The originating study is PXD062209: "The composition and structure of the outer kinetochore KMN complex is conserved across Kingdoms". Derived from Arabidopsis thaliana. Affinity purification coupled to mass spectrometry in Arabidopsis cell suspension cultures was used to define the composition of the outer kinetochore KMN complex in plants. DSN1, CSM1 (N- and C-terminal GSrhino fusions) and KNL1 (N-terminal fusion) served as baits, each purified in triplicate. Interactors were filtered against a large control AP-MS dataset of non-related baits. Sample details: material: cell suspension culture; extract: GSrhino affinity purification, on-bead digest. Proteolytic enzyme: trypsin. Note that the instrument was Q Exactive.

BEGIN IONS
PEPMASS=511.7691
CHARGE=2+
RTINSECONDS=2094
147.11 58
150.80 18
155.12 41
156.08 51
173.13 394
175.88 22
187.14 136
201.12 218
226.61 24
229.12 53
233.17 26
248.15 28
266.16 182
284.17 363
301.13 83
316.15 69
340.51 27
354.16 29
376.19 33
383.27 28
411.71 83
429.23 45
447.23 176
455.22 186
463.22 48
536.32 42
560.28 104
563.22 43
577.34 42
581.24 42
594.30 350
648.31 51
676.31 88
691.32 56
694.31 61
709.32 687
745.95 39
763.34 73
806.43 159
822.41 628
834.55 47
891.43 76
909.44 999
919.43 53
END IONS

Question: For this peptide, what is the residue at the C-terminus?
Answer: K = lysine.

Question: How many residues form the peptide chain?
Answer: Residue count: 8.

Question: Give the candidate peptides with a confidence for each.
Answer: LSLDFYHK (confident, 99%)

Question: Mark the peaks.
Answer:
- y1, 147.11
- y2, 284.17
- y3, 447.23
- y4, 594.30
- y5, 709.32
- y6, 822.41
- y6²⁺, 411.71
- y7, 909.44
- y7²⁺, 455.22
- b2, 201.12
- y2-H2O, 266.16
- y3-H2O, 429.23
- y5-H2O, 691.32
- y7-H2O, 891.43
- a2, 173.13
- LD internal, 229.12
- YH internal, 301.13
- SLD internal, 316.15
- LDF internal, 376.19
- SLDF internal, 463.22
- DFYH internal, 563.22

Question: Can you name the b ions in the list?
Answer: b2.